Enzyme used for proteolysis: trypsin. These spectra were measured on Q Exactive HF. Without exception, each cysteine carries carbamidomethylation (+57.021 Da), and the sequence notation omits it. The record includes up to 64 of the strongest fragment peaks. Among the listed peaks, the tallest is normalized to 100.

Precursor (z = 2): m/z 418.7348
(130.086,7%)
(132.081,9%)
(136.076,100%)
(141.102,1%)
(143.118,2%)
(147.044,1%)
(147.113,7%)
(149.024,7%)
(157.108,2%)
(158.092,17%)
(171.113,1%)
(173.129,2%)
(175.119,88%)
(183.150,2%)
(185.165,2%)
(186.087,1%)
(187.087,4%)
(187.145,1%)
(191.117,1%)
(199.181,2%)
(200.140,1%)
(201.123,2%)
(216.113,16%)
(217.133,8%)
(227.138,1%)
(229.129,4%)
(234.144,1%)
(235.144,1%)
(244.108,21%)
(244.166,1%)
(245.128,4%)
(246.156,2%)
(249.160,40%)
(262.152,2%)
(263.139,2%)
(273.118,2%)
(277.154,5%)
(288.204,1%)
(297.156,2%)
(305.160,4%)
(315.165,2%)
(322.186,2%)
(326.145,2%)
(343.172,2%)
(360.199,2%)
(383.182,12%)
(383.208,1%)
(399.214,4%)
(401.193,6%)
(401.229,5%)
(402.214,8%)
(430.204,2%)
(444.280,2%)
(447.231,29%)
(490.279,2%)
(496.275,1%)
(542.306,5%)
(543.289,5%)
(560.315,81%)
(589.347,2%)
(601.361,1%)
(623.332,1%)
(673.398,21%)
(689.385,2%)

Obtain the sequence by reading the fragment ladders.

Precursor m/z = 418.7348, charge = 2+, neutral mass = 835.455 Da.

y fragments, read from the C-terminus, starting with one water and one proton (19.018):
y1 175.119: +156.101 = R
y2 246.156: +71.037 = A
y3 360.199: +114.043 = N
y4 447.231: +87.032 = S
y5 560.315: +113.084 = L/I
y6 673.398: +113.083 = L/I
From the last y ion to the intact peptide (MH+): 163.06 = Y

The assignment is YLLSNAR, and calculation gives its mass as 835.455 Da. These steps cannot tell L from I.

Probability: 99%
Labelled peaks:
m/z 136.076: imm Y
m/z 157.108: y1-H2O
m/z 158.092: y1-NH3
m/z 173.129: internal LS-CO
m/z 175.119: y1
m/z 186.087: internal NA
m/z 201.123: internal LS
m/z 229.129: y2-NH3
m/z 246.156: y2
m/z 249.160: a2
m/z 273.118: internal SNA
m/z 277.154: b2
m/z 297.156: internal LSN-H2O
m/z 315.165: internal LSN
m/z 343.172: y3-NH3
m/z 360.199: y3
m/z 430.204: y4-NH3
m/z 447.231: y4
m/z 542.306: y5-H2O
m/z 543.289: y5-NH3
m/z 560.315: y5
m/z 673.398: y6